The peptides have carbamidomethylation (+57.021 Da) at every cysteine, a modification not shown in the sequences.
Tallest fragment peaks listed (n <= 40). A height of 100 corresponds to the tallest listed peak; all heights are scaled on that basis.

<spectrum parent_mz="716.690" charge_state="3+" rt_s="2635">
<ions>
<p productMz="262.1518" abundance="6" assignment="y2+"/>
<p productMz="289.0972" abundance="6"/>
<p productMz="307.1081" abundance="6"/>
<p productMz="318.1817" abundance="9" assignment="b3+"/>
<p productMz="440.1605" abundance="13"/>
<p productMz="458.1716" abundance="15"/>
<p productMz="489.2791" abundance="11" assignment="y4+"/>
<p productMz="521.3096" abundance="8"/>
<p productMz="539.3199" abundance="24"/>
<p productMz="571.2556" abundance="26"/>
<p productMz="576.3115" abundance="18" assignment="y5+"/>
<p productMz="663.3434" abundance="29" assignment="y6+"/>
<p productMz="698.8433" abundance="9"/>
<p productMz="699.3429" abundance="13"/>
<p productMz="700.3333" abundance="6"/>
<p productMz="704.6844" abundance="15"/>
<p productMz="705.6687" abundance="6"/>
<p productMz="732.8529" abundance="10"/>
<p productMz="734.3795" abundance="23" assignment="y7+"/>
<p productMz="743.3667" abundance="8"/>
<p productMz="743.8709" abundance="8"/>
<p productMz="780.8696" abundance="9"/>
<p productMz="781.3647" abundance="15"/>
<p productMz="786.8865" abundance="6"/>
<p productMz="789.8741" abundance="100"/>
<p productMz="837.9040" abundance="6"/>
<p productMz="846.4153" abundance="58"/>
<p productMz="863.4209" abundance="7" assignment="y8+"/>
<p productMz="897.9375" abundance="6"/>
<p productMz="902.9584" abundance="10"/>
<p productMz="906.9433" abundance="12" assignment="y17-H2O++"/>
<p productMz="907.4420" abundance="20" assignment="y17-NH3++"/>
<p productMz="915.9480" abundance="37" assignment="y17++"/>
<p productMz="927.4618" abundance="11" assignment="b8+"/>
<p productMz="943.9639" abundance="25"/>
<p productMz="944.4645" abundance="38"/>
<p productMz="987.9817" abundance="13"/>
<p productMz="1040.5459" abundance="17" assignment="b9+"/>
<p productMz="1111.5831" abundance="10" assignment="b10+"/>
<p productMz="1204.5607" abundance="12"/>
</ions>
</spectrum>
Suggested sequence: FGIPSYYVIASSEASSNLSR
Conf.: 0.99
Matched intensity: 31%

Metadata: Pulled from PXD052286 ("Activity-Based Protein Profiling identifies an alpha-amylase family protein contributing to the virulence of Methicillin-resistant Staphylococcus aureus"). This sample is of Staphylococcus aureus origin. Sample details: strain: USA300 JE2; material: cells; medium: tryptic soy agar with 100 mM MgCl2; time: 24 h growth; extract: streptavidin enrichment of probe-labelled proteins. The proteins had been digested by trypsin. MS instrument: LTQ Orbitrap | fragmentation: CID.